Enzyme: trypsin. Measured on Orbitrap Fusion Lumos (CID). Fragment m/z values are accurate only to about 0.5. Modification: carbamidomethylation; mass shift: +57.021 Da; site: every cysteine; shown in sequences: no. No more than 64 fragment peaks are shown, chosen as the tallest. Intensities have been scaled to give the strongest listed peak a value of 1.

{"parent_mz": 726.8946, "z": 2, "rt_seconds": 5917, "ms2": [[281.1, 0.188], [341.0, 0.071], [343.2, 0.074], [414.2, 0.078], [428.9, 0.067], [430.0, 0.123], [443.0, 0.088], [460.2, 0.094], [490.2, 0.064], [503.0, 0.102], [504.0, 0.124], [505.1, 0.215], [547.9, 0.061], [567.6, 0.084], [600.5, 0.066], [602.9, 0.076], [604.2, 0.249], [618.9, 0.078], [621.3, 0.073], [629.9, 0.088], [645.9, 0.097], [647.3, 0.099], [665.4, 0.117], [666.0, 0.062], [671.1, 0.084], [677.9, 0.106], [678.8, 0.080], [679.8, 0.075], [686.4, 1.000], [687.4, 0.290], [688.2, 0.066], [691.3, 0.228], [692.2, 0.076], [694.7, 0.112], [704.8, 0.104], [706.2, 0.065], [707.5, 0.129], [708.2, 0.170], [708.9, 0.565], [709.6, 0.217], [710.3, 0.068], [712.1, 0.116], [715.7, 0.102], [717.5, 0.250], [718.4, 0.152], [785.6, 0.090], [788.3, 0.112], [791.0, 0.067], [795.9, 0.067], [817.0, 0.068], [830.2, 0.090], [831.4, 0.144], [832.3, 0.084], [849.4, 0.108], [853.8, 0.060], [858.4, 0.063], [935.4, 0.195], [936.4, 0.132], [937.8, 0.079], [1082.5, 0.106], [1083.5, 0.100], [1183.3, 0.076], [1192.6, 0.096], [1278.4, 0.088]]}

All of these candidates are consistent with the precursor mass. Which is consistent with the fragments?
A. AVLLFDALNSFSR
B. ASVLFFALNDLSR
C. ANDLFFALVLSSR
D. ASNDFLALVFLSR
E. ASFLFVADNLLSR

B. Matched b and y ions per candidate: 2 for A, 10 for B, 4 for C, 5 for D and 5 for E.

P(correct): 0.99
Annotated peaks:
* 604.2 = y5
* 717.5 = y6
* 788.3 = y7
* 935.4 = y8
* 1082.5 = y9
* 691.3 = y12++
* 665.4 = b6
* 849.4 = b8
* 1278.4 = b12
* 647.3 = b6-H2O
* 831.4 = b8-H2O
* 343.2 = a4
* 718.4 = y6 M+1
* 832.3 = b8-H2O M+1
* 936.4 = y8 M+1